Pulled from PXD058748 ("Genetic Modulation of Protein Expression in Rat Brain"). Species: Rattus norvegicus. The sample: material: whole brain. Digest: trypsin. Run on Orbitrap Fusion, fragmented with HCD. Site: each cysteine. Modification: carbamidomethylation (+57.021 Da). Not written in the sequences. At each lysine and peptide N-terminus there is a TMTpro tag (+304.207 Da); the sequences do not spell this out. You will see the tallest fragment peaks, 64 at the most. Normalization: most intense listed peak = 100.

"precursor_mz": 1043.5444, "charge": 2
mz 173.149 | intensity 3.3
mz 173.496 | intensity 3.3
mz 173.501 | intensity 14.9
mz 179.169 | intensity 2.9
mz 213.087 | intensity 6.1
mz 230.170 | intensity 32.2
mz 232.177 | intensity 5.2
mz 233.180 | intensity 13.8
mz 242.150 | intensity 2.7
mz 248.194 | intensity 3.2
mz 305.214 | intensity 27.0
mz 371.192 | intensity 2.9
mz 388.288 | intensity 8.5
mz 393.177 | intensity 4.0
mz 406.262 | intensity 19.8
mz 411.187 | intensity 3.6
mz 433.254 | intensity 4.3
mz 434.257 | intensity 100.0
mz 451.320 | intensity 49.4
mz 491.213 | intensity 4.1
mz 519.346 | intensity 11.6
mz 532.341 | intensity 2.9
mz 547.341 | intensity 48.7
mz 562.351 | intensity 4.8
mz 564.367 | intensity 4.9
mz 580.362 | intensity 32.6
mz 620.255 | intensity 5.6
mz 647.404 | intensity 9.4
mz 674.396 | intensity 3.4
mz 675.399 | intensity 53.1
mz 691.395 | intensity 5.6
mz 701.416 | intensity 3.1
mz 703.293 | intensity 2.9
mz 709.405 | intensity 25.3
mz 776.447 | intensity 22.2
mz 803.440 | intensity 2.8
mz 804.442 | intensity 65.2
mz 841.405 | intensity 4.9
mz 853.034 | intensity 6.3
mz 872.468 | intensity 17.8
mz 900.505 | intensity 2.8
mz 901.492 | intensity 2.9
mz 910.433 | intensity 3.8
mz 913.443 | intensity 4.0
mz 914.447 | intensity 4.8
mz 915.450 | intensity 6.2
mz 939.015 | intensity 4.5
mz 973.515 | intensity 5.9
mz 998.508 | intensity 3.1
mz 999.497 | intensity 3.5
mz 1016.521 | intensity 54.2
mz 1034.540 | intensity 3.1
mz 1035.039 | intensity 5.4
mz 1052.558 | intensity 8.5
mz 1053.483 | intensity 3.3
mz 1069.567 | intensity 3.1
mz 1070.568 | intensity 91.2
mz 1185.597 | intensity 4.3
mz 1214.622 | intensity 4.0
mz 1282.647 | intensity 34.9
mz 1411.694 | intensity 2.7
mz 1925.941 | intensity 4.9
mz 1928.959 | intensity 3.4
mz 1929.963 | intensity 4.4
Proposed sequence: EIQEPDPTYEEK
Reliability: 99%
Modified residues: only the fixed ones
Formula: C80[13C]14H146N16[15N]4O32
Theoretical neutral mass: 2085.0763 Da
Precursor error: -1.0 ppm
Matched intensity: 81%
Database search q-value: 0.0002
Source protein: SWI/SNF related, matrix associated, actin dependent regulator of chromatin, subfamily a, member 5 (Smarca5, A0A8I5ZQQ5)
Observed mass: 2085.074 Da
Order not fixed by the main ion series: none
Assigned peaks: b1 at 434.257; y6 at 1070.568; b4 at 804.442; b6 at 1016.521; b3 at 675.399; y1 at 451.320; b2 at 547.341; y8 at 1282.647; y2 at 580.362; tag ion at 305.214; y3 at 709.405; a4 at 776.447; a1 at 406.262; y4 at 872.468; a2 at 519.346; a3 at 647.404; y6-H2O at 1052.558; int(PD) at 213.087; y5 at 973.515; y3-H2O at 691.395; int(PTYEE) at 620.255; precursor-NH3++ at 1035.039; y2-H2O at 562.351; y7 at 1185.597; int(PTYE) at 491.213; b8 at 1214.622; int(PDPT) at 411.187; b6-NH3 at 999.497; b6-H2O at 998.508; precursor-H2O++ at 1034.540; b5 at 901.492; int(IQE) at 371.192; int(PDPTYE) at 703.293; y9 at 1411.694; int(IQ) at 242.150